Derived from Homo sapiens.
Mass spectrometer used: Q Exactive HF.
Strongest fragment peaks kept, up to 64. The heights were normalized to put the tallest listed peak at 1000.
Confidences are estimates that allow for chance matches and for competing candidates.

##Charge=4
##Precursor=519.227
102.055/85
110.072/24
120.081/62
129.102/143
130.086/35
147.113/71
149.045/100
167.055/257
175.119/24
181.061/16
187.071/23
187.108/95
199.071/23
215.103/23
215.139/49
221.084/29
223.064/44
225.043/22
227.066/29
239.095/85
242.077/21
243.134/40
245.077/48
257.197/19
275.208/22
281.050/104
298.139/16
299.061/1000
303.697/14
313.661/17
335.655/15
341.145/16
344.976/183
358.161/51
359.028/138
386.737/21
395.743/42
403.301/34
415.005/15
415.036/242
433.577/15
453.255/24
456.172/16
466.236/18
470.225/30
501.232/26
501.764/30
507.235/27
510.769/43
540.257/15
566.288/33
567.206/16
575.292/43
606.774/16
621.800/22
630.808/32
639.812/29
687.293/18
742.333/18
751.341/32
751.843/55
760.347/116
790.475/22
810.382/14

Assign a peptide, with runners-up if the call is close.
IEDVGS(+79.97)DEEDDSGKDKKK (high, 98%)

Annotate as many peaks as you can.
129.102 is y1-H2O | 760.347 is y14-H3PO4 2+ | 102.055 is imm E | 147.113 is y1 | 358.161 is b3 | 215.139 is a2 | 575.292 is y10 2+ | 510.769 is y9 2+ | 395.743 is y7 2+ | 243.134 is b2 | 130.086 is y1-NH3 | 403.301 is y3 | 566.288 is y10-H2O 2+ | 630.808 is y11-H2O 2+ | 501.764 is y9-H2O 2+ | 639.812 is y11 2+ | 453.255 is y8 2+ | 790.475 is y7 | 275.208 is y2 | 386.737 is y7-H2O 2+ | 257.197 is y2-H2O

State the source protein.
Heat shock protein HSP 90-beta (HSP90AB1, P08238), residues 250 to 267; number of other genes with the same peptide: 1.

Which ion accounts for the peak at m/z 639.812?
The peak at m/z 639.812 is the ion y11 2+, which here means the last 11 residues (EEDDSGKDKKK), charge 2+.

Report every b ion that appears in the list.
b2 and b3.